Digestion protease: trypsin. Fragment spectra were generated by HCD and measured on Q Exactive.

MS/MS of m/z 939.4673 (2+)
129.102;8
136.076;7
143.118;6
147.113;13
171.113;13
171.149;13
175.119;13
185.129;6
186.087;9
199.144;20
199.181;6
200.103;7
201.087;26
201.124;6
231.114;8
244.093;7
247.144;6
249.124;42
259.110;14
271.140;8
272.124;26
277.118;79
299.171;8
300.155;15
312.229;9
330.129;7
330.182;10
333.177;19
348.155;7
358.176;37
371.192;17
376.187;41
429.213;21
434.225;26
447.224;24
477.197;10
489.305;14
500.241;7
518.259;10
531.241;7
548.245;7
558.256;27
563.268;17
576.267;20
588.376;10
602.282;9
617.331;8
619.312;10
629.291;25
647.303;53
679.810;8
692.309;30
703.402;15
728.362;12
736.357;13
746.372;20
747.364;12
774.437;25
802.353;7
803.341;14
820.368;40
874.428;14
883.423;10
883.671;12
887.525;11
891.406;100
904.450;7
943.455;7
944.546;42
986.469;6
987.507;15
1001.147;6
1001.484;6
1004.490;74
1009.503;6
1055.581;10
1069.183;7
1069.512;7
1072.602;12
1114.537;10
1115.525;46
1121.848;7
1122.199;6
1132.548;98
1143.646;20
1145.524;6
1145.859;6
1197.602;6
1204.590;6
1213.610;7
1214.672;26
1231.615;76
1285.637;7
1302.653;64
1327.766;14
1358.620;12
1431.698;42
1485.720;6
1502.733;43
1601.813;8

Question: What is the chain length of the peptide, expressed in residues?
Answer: 17 residues in total.

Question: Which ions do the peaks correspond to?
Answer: 147.113 y1; 333.177 y3; 434.225 y4; 563.268 y5; 692.309 y6; 820.368 y7; 891.406 y8; 1004.490 y9; 1132.548 y10; 1231.615 y11; 1302.653 y12; 1431.698 y13; 1502.733 y14; 1601.813 y15; 277.118 b2; 376.187 b3; 447.224 b4; 576.267 b5; 647.303 b6; 746.372 b7; 874.428 b8; 987.507 b9; 129.102 y1-H2O; 802.353 y7-H2O; 803.341 y7-NH3; 1114.537 y10-H2O; 1115.525 y10-NH3; 1213.610 y11-H2O; 1285.637 y12-NH3; 1485.720 y14-NH3; 259.110 b2-H2O; 358.176 b3-H2O; 429.213 b4-H2O; 558.256 b5-H2O; 629.291 b6-H2O; 728.362 b7-H2O; 249.124 a2; 619.312 a6; 143.118 int VA-CO; 171.113 int VA; 185.129 int LA; 200.103 int AQ; 201.087 int AE; 247.144 int FV; 272.124 int AEA; 299.171 int AVQ; 300.155 int VAE; 371.192 int VAEA

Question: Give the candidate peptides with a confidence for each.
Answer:
1. EFVAEAVQLAQEETGEK, probability 99%